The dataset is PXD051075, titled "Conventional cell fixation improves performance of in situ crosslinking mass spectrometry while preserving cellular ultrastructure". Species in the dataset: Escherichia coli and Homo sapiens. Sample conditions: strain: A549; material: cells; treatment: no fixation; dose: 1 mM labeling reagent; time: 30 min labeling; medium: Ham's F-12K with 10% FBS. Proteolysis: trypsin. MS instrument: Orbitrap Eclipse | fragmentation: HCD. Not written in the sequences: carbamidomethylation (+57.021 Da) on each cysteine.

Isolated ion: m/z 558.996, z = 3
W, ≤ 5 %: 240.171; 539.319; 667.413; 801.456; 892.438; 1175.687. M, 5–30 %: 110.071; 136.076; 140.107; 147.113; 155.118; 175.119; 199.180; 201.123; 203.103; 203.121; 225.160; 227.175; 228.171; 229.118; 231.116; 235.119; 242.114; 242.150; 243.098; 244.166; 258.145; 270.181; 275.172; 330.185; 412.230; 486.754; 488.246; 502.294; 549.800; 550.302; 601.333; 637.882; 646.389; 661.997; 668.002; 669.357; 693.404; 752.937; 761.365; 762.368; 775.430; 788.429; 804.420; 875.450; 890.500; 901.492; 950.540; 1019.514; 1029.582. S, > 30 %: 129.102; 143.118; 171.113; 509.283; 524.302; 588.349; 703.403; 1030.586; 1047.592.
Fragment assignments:
- 110.071: imm. H
- 129.102: y1-H2O
- 143.118: a2
- 147.113: y1
- 171.113: b2
- 201.123: int. SI
- 203.121: int. VM-CO
- 228.171: int. VK
- 231.116: int. VM
- 235.119: int. PH
- 242.114: int. PGS
- 258.145: y2-NH3
- 270.181: b3
- 275.172: y2
- 330.185: int. VMV
- 412.230: y3
- 502.294: y13³⁺
- 509.283: y4
- 524.302: y9²⁺
- 539.319: int. PGSIK[Propionyl]
- 588.349: y10²⁺
- 637.882: y11²⁺
- 693.404: y5
- 703.403: y12²⁺
- 752.937: y13²⁺
- 950.540: y8
- 1029.582: y9-H2O
- 1047.592: y9
- 1175.687: y10
Match: GLVMVKPGSIK[Propionyl]PHQK 0.90
Modified residues: propionylation on K11; Explained intensity: 68%; Bond coverage: 11 of 14; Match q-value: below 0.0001; From protein: Elongation factor Tu, mitochondrial (TUFM, P49411); Location: 340-354; Taxon: Homo sapiens; Measured neutral mass: 1673.966 Da; Order not fixed by the main ion series: G1-L2, G8-I10